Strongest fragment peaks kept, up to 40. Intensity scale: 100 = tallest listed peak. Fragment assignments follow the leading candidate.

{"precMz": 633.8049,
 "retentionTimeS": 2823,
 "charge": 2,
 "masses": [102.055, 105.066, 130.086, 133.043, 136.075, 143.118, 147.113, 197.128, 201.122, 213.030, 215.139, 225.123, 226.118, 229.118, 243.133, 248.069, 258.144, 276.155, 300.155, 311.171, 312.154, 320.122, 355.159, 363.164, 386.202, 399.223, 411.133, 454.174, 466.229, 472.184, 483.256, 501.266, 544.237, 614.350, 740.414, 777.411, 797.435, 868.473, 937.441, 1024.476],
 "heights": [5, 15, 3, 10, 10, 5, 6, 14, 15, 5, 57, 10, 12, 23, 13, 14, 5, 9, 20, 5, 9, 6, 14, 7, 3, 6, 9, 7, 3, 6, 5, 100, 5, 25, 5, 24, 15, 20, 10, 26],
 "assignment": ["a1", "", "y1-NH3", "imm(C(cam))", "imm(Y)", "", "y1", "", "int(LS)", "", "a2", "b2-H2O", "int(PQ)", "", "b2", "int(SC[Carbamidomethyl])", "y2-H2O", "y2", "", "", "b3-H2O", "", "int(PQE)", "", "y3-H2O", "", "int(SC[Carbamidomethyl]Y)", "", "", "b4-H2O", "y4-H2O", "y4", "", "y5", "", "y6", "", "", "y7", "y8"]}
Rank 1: ELSC[Carbamidomethyl]YLPQEK
Certainty: firm, 99%
Mods: carbamidomethylation on C4
Monoisotopic mass: 1265.5962 Da
Precursor mass error: -0.7 ppm
Explained intensity: 72%
Source protein: Myoferlin (MYOF, Q9NZM1)
Residues: 1607-1616
Measured neutral mass: 1265.595 Da

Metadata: Species of origin: Homo sapiens. Dynamic SILAC proteomics measured protein degradation rates in quiescent human primary fibroblasts that were wild type, ATG5 knockout or ATG7 knockout. Cells were labeled with heavy arginine and lysine for 0 to 6 days to compare basal autophagic flux between genotypes. Recorded for this sample: strain: HCA2-hTert; material: primary fibroblasts; genotype: wild type; treatment: heavy SILAC labeling (13C6 Arg, 13C6 Lys); time: 4 days of labeling; medium: SILAC MEM with 15% dialyzed FBS; setting: confluent quiescent culture; fraction: 3. Fragmentation: HCD.